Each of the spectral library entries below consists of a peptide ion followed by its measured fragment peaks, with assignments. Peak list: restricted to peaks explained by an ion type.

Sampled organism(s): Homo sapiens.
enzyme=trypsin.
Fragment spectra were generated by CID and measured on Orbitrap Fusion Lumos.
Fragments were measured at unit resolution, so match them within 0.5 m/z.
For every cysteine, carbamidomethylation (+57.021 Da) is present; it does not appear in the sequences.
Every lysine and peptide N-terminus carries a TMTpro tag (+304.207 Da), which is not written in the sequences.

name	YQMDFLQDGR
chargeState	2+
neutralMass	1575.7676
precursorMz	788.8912
      mass      Abund assignment
--------------------------------
    232.16         20         y2
    468.16         14         b1
    475.29          4         y4
    588.17          8         y5
    596.22         18         b2
    727.24          7         b3
    735.31        100         y6
    736.32          6 y6 isotope
    779.86         23 parent-H2O++
    842.28         83         b4
    850.30         12         y7
    981.44         18         y8
    989.35         15         b5
   1092.50          5     y9-NH3
   1102.58         18         b6
   1109.50         10         y9
   1230.61          7         b7
   1345.52         87         b8
   1346.40          9 b8 isotope
   1402.61          5         b9
ID confidence: 99%

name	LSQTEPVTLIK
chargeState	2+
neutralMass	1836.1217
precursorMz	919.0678
      mass      Abund assignment
--------------------------------
    390.26         12         a1
    418.34         27         b1
    451.31         47         y1
    505.21          8         b2
    564.33         23         y2
    633.18         18         b3
    677.31         16         y3
    734.35         18         b4
    778.36         35         y4
    863.35        100         b5
    864.43         12 b5 isotope
    910.13         35 parent-H2O++
    960.30          5         b6
    974.60         96         y6
    975.72          9 y6 isotope
   1059.57         24         b7
   1085.49         10     y7-H2O
   1103.83         27         y7
   1142.61          7     b8-H2O
   1160.51         11         b8
   1204.66         28         y8
   1255.70          6     b9-H2O
   1256.72          8     b9-NH3
   1273.65         24         b9
   1332.72          6         y9
   1386.73         52        b10
   1387.79         11 b10 isotope
   1419.75         31        y10
ID confidence: 99%

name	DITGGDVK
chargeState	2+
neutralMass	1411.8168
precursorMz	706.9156
      mass      Abund assignment
--------------------------------
    420.20         37         b1
    451.35         26         y1
    533.21         22         b2
    550.37         94         y2
    634.35         13         b3
    665.19          9         y3
    697.75         29 parent-H2O++
    779.27         17         y5
    862.34          6     y6-H2O
    863.49        100         b6
    880.42         28         y6
    962.43         32         b7
    993.47         37         y7
ID confidence: 99%

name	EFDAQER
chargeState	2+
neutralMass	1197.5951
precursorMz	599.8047
      mass      Abund assignment
--------------------------------
    434.20         11         b1
    503.30        100         y4
    581.58         34         b2
    590.87         78 parent-H2O++
    696.19         79         b3
    767.24          7         b4
    895.23          9         b5
   1024.48         17         b6
ID confidence: 95%